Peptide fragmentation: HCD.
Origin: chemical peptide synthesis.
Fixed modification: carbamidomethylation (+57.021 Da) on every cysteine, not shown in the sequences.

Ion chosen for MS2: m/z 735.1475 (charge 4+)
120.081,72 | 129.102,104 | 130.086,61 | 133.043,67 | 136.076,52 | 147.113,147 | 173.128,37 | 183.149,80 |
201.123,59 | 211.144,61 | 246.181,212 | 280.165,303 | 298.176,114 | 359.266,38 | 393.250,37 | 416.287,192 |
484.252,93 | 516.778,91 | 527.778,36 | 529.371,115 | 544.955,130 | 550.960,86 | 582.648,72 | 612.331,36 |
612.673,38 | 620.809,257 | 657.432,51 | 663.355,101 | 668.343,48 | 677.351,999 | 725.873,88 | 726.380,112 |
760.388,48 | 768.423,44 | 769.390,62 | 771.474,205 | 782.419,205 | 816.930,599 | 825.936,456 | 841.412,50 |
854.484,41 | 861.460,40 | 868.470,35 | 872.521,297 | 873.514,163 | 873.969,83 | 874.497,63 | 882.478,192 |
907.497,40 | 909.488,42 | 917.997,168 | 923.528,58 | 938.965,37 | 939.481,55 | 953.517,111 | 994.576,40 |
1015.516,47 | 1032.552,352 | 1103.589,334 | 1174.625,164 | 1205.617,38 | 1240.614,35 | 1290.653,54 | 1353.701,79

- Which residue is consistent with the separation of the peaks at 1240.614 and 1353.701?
  Measured gap 113.087 versus residue mass 113.084: a match to leucine or isoleucine (L/I).

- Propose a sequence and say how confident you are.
  1. TKGRPGFYFGELPLSLAACTNQLGIVK: 99%

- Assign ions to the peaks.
  120.081 F immonium
129.102 y1-H2O
130.086 y1-NH3
133.043 C(cam) immonium
136.076 Y immonium
147.113 y1
173.128 LS-CO internal
183.149 LP-CO internal
201.123 LS internal
211.144 LP internal
246.181 y2
280.165 PLS-H2O internal
298.176 PLS internal
359.266 y3
416.287 y4
484.252 b13³⁺
516.778 y9²⁺
527.778 b9²⁺
529.371 y5
550.960 b15³⁺
612.331 b17³⁺
620.809 b11²⁺
657.432 y6
668.343 b12-H2O²⁺
677.351 b12²⁺
725.873 b13²⁺
726.380 b13²⁺ M+1
771.474 y7
782.419 b14²⁺
816.930 b15-H2O²⁺
825.936 b15²⁺
872.521 y8
873.969 b16-NH3²⁺
882.478 b16²⁺
909.488 b17-NH3²⁺
917.997 b17²⁺
953.517 b18²⁺
1015.516 y9-NH3
1032.552 y9
1103.589 y10
1174.625 y11
1240.614 b11
1353.701 b12